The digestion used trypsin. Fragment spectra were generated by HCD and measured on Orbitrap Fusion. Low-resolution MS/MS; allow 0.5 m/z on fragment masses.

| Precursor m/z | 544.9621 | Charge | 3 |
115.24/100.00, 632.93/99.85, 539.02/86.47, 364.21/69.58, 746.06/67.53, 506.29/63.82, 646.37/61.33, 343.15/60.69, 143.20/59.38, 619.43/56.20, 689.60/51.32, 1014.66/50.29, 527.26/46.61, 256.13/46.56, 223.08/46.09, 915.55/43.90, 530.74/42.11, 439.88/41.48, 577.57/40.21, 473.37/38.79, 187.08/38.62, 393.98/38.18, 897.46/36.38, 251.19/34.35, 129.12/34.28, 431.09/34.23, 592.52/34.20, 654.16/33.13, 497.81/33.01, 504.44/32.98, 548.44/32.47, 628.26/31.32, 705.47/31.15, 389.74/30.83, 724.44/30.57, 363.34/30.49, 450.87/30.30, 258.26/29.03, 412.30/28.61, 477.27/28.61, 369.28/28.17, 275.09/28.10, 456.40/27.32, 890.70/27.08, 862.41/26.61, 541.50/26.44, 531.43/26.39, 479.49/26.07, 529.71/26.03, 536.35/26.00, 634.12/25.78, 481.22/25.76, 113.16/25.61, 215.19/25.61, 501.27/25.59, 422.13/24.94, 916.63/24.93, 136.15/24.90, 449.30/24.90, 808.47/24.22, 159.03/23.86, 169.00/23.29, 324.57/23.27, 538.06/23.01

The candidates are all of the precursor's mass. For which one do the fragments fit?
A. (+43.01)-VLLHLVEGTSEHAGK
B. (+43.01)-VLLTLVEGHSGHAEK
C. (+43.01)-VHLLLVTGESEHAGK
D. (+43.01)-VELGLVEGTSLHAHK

A

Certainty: good
What each peak is: a1 at 115.24; b1 at 143.20; b2 at 256.13; y3-NH3 at 258.26; y3 at 275.09; b3 at 369.28; y8++ at 393.98; y4 at 412.30; y9-H2O++ at 449.30; y14+++ at 497.81; b4 at 506.29; b10-H2O++ at 538.06; precursor-H2O+++ at 539.02; y5 at 541.50; b5 at 619.43; y6 at 628.26; y12++ at 632.93; y13++ at 689.60; y14++ at 746.06; y9 at 915.55; y9 13C at 916.63; y10 at 1014.66